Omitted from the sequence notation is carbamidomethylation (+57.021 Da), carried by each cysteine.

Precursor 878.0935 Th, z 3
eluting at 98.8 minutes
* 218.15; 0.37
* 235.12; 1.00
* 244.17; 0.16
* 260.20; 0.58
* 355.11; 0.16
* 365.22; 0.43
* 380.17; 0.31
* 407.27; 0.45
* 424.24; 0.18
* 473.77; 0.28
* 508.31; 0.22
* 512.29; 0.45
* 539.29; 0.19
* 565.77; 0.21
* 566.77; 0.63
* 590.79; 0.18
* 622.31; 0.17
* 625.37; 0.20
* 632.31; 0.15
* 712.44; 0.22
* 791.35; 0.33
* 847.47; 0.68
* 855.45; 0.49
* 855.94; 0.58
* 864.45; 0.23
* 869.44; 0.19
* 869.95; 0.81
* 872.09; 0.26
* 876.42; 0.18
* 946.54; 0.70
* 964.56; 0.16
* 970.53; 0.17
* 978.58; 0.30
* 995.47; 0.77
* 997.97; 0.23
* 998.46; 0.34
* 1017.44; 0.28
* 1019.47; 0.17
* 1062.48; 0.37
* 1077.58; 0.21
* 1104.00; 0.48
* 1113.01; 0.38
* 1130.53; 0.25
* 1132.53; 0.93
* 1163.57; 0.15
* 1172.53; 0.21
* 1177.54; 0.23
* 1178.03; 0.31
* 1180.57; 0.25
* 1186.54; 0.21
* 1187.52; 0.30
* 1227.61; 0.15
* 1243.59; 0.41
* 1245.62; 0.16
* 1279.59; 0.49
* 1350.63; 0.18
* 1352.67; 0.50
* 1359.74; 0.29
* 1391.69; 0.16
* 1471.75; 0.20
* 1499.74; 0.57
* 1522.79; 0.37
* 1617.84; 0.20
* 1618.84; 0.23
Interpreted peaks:
260.20 y2
508.31 y4
995.47 y8
1132.53 y9
566.77 y9²⁺
1279.59 y10
1350.63 y11
1019.47 y17²⁺
998.46 b17²⁺
1163.57 b10-H2O
1178.03 b20-H2O²⁺
872.09 parent-H2O³⁺
Match: LVRPEVD[-18.0106]VMCTAFHDNEETFLK
ID confidence: outside chance, 20%
Lower-ranked matches: LVRPEVDVMCT[-18.0106]AFHDNEETFLK - outside chance, 15%
Measured neutral mass: 2631.259 Da

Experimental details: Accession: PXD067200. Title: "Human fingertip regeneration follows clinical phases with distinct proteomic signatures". Derived from Homo sapiens. Experimental condition: material: wound fluid; clinical group: fingertip amputation wound; treatment: silicone finger cap. Proteins were proteolysed with trypsin. MS/MS acquired on Q Exactive HF.